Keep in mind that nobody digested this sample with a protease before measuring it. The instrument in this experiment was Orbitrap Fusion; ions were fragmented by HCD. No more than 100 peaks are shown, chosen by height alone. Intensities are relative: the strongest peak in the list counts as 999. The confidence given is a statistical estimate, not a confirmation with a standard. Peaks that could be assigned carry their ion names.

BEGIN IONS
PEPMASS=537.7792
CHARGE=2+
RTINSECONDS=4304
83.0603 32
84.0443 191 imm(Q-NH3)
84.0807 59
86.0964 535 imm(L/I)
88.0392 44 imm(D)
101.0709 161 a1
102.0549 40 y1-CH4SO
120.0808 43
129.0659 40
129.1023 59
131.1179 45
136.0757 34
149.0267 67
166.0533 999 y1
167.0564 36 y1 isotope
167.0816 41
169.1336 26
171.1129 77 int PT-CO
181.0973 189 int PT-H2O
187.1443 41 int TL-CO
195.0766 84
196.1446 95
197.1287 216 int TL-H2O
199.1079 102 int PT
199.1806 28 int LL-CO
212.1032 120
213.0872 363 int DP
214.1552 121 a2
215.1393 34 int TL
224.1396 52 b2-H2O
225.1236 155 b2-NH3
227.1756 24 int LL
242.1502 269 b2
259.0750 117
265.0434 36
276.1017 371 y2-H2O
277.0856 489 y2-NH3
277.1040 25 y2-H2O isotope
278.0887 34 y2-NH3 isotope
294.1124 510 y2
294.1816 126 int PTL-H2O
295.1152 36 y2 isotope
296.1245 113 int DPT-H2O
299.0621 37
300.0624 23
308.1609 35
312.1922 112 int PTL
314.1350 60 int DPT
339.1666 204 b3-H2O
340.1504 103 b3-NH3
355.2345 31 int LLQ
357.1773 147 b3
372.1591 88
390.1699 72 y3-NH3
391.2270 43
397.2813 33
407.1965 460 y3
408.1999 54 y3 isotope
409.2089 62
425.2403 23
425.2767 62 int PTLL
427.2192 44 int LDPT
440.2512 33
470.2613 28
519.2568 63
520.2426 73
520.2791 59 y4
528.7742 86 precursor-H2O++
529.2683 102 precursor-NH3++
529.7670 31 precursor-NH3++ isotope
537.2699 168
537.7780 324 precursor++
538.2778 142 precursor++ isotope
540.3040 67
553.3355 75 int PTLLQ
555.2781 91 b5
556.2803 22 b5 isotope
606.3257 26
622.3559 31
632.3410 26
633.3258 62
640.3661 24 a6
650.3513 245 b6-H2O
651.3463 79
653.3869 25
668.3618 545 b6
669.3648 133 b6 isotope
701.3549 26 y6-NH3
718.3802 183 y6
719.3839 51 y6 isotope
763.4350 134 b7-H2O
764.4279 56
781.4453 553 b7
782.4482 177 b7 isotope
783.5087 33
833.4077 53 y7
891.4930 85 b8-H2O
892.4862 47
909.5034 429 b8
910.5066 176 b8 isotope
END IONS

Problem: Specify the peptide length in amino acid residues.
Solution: Length: 9 residues.

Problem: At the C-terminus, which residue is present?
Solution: M = methionine.

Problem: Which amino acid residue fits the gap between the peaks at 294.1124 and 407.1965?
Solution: With a residue mass of 113.0841, leucine or isoleucine (L/I) matches the gap of 113.0841.

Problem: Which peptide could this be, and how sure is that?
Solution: QLDPTLLQM(ox)
Confidence in the match: high, 99%

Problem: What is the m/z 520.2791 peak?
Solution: It is y4 at m/z 520.2791: the last 4 residues (LLQM), charge 1+.

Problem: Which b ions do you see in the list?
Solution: b2, b3, b5, b6, b7 and b8.

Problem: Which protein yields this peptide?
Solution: Transcriptional repressor CTCF (CTCF, P49711), residues 65 to 73.

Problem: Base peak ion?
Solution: The peak at m/z 166.0533 is y1: the last residue (M), charge 1+.